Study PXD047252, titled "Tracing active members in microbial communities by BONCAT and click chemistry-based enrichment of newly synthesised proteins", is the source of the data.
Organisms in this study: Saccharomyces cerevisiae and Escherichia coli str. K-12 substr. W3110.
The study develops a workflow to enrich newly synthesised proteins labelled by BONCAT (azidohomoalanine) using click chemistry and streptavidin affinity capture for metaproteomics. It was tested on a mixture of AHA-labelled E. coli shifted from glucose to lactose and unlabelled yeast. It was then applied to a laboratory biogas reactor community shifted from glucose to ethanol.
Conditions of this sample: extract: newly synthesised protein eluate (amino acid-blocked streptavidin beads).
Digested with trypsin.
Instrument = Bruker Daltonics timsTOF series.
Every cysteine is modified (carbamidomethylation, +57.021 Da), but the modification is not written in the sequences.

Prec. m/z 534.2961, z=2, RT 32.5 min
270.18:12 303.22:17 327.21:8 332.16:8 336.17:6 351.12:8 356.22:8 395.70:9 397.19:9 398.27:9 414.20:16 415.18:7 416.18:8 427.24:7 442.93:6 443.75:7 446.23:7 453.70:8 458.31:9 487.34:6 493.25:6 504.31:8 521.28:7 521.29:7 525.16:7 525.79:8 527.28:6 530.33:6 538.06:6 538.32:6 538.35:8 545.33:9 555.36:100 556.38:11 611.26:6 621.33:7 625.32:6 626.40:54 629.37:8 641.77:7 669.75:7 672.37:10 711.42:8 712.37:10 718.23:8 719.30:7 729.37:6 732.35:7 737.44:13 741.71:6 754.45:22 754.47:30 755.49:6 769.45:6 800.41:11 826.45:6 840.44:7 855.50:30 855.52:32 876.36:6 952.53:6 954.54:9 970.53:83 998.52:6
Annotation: y4 (458.31); y5 +P (555.36); y6 +A (626.40); y7 +Q (754.45); y8 +T (855.50); y9 +D (970.53); y3-H2O (327.21); y9-H2O (952.53)
Top candidate: PDTQAPLGIR
Match confidence: 99%
Not ruled out: none close
Formula: C46H78N14O15 | Precursor mass error: +0.5 ppm | Share of listed intensity explained: 39% | Organism: Escherichia coli | Specificity: one end was not made by the enzyme | Stretches of unproven order: L7-R10